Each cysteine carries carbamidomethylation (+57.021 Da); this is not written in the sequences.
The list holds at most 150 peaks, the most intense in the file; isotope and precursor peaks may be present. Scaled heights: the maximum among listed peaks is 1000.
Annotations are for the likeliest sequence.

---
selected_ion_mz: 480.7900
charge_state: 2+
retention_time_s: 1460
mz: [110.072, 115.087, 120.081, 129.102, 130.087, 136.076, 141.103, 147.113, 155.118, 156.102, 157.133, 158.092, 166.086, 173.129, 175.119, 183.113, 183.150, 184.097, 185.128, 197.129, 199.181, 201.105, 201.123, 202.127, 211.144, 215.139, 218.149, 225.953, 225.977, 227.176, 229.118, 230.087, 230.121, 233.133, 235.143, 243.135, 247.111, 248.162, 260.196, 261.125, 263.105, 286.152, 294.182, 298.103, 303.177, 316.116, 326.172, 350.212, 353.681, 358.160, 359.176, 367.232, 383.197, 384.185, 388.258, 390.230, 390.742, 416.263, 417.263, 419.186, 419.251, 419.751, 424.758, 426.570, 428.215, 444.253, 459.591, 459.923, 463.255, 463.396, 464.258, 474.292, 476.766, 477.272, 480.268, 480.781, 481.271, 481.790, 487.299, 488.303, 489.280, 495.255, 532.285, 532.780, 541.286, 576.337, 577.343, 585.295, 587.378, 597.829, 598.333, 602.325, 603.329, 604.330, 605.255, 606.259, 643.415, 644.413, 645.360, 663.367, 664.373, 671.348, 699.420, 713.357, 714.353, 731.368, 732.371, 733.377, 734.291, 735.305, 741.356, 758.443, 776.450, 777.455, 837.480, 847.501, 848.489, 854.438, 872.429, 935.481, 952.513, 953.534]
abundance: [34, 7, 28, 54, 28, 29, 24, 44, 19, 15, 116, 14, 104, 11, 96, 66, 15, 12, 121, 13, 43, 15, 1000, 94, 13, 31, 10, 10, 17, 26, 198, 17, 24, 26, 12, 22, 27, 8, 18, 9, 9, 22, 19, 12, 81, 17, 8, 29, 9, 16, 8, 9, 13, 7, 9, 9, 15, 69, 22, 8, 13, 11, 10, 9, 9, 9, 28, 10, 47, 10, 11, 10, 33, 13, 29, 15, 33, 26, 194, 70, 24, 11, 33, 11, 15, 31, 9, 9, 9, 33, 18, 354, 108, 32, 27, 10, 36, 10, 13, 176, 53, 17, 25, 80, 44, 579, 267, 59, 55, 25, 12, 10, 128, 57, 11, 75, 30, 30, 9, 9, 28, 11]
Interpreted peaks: y1 at 147.113 | y2 at 248.162 | y4 at 463.255 | y5 at 576.337 | y6 at 663.367 | y7 at 776.450 | b2 at 185.128 | y1-H2O at 129.102 | y1-NH3 at 130.087 | y6-H2O at 645.360 | y7-H2O at 758.443 | b4-H2O at 367.232 | a2 at 157.133 | y4 iso1 at 464.258 | y5 iso1 at 577.343 | y6 iso1 at 664.373 | y7 iso1 at 777.455
Likeliest peptide: IAISLSQTK (0.99)
Modifications: none; Chemical formula: C42H77N11O14; Error: +0.3 ppm; Matched intensity: 15%; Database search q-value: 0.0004; Protein's organism: Scophthalmus maximus; Order taken from the database: I1-A2, S6-Q7
Apparently also in the isolation window: DLEDALQR/2 at m/z 480.24, with y1 at 175.119 | b2 at 229.118 | y2 at 303.177 | b3 at 358.160 | y3 at 416.263 | y4 at 487.299 | y5 at 602.325 | y6 at 731.368

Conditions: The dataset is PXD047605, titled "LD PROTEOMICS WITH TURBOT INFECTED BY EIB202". The sample under study is from Scophthalmus maximus. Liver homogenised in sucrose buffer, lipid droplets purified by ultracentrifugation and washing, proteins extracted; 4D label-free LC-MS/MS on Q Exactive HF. Sample conditions: material: liver lipid droplets; time: 48 hours post-injection; treatment: PBS injection (control). The proteins were cleaved with trypsin. Spectra were recorded on Q Exactive HF using HCD fragmentation.